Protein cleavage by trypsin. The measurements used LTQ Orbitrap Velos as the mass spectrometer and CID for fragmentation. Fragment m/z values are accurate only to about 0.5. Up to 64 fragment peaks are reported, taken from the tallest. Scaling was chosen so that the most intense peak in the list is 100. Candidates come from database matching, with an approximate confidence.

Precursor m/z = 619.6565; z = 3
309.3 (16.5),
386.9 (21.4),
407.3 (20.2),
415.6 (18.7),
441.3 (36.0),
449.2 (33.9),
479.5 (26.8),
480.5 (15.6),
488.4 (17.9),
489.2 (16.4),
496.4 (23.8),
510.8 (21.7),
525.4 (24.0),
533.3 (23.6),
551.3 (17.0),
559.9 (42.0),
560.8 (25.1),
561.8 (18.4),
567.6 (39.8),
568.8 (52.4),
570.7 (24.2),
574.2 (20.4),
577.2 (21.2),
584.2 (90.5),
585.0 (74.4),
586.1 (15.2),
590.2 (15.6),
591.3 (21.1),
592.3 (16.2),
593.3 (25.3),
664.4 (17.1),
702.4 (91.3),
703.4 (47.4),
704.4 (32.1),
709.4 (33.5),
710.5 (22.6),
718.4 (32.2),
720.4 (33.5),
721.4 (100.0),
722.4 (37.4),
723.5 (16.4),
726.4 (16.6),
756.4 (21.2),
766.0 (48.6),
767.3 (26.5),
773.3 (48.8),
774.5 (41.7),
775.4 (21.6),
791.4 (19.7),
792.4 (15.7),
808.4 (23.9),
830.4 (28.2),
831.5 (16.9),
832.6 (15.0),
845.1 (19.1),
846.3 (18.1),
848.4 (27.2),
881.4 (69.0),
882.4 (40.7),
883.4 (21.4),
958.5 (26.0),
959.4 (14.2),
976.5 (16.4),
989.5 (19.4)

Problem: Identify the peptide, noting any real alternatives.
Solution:
1. EIVHIQAGQC[Carbamidomethyl]GNQIGTK[Label:2H(4)]: firm

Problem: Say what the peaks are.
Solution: y3 309.3, y8++ 441.3, b10++ 568.8, y6 664.4, b6-H2O 702.4, b6-H2O 13C 703.4, b13-H2O++ 709.4, b13++ 718.4, b6 720.4, y7 721.4, y7 13C 722.4, b14-H2O++ 766.0, b7 791.4, y15++ 808.4, b8-H2O 830.4, b8-H2O 13C 831.5, b16-H2O++ 845.1, b8 848.4, y8 881.4, y8 13C 882.4, b9-H2O 958.5, b9-H2O 13C 959.4, b9 976.5